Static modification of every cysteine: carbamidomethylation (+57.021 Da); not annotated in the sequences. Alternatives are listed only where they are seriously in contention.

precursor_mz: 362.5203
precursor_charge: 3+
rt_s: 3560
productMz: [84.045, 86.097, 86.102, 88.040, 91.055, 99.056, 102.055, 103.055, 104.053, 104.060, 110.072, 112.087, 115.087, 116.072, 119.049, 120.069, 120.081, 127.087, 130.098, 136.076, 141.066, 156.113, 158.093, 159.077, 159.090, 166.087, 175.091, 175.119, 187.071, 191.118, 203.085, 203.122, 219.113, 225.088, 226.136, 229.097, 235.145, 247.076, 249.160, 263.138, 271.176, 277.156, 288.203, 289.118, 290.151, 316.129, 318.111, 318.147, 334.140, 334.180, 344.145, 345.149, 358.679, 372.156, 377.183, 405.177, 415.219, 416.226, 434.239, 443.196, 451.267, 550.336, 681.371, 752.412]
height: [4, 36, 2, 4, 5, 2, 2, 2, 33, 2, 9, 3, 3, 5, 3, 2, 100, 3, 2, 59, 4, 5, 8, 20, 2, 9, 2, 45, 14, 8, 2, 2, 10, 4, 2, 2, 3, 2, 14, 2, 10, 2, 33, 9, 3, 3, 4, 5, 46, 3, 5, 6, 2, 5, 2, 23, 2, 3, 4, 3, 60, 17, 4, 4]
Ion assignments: 175.12 = y1 +R; 288.20 = y2 +L; 451.27 = y3 +Y; 226.14 = y3++; 550.34 = y4 +V; 681.37 = y5 +M; 752.41 = y6 +A; 187.07 = b2 +DA; 334.14 = b3 +F; 405.18 = b4 +A; 158.09 = y1-NH3; 271.18 = y2-NH3; 434.24 = y3-NH3; 316.13 = b3-H2O; 88.04 = a1; 159.08 = a2; 377.18 = a4; 175.09 = int. AM-CO; 191.12 = int. AF-CO; 203.09 = int. AM; 219.11 = int. AF; 235.15 = int. VY-CO; 249.16 = int. YL-CO; 263.14 = int. VY; 277.16 = int. YL; 290.15 = int. AFA; 86.10 = imm(L/I); 104.05 = imm(M); 112.09 = imm(R-NH3); 120.08 = imm(F); 136.08 = imm(Y)
Top hit: DAFAMVYLR, 0.99
PTMs: none; Monoisotopic mass: 1084.5376 Da; Matched intensity: 83%; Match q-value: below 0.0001; Residues the ladder does not order: D1-A2

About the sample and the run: The peptides result from digestion with trypsin. Ions fragmented via HCD.